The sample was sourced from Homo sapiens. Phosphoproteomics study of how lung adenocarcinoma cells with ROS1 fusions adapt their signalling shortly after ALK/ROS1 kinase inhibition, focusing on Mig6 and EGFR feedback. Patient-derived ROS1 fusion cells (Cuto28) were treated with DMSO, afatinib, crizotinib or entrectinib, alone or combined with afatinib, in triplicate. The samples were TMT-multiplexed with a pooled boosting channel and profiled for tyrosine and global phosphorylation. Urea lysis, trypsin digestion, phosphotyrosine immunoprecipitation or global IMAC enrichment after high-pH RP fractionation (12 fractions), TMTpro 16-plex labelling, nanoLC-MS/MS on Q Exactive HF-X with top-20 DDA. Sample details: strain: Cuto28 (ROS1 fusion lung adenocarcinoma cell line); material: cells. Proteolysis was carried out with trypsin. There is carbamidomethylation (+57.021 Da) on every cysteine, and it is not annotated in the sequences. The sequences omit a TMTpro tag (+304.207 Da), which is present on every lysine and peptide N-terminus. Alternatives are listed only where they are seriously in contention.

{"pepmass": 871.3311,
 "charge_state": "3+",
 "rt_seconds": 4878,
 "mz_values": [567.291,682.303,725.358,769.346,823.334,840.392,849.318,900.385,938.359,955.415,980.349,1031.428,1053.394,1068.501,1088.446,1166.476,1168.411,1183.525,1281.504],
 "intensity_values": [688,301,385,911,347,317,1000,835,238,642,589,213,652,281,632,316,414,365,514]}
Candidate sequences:
  S(+79.97)MGYDDLDY(+79.97)GMMSDYGTAR: 99%
Modified residues: phosphorylation on S1 and phosphorylation on Y9
Chemical formula: C97[13C]7H157N23[15N]2O43P2S3
Calculated monoisotopic mass: 2610.9680 Da
Precursor error: +1.3 ppm
Intensity explained: 79%
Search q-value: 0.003
From protein: Catenin delta-1 (CTNND1, O60716)
Measured neutral mass: 2610.971 Da
Stretches of unproven order: S1-Y4, Y15-R19
Explained peaks: 769.346 [y7]; 900.385 [y8]; 567.291 [y5]; 1053.394 [b6]; 955.415 [b6-H3PO4]; 1088.446 [y10]; 1281.504 [b8]; 725.358 [b4-H3PO4]; 1183.525 [b8-H3PO4]; 823.334 [b4]; 840.392 [b5-H3PO4]; 1166.476 [b7]; 682.303 [y6]; 1068.501 [b7-H3PO4]; 938.359 [b5]; 1031.428 [y9]